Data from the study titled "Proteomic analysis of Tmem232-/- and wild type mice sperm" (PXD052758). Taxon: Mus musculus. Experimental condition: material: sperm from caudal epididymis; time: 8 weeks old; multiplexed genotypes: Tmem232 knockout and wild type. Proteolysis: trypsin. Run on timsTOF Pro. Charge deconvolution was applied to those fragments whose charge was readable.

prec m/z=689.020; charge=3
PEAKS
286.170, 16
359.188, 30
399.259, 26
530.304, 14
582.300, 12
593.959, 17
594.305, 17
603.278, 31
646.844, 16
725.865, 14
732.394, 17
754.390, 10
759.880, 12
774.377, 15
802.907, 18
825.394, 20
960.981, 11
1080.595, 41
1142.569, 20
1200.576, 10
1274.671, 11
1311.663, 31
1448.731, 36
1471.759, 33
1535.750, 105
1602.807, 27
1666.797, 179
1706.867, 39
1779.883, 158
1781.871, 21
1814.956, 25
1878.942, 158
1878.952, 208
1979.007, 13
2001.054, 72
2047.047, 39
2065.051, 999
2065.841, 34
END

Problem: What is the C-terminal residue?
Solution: Residue: lysine (K).

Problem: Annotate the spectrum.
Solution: 359.19: y3 +PDK, 603.28: y5 +PM[Oxidation], 1311.66: y12, 1448.73: y13 +H, 1535.75: y14 +S, 1666.80: y15 +M, 1779.88: y16 +L, 1878.95: y17 +V, 399.26: b4, 530.30: b5 +M, 754.39: b7 +SH, 1080.60: b10 +LGR, 646.84: b12^2 +PD, 1706.87: b16, 1471.76: y14-CH4SO, 1602.81: y15-CH4SO, 825.39: y15-NH3^2, 1814.96: y17-CH4SO, 1274.67: b12-H2O, 2065.05: p

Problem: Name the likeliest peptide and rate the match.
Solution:
  SVVLMSHLGRPDGIPM[Oxidation]PDK, almost certain, 99%

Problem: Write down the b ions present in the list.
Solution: b4, b5, b7, b10, b12 and b16.

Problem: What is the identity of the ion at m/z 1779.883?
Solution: m/z 1779.883 is labelled y16, which refers to the last 16 residues (LMSHLGRPDGIPMPDK), charge 1+.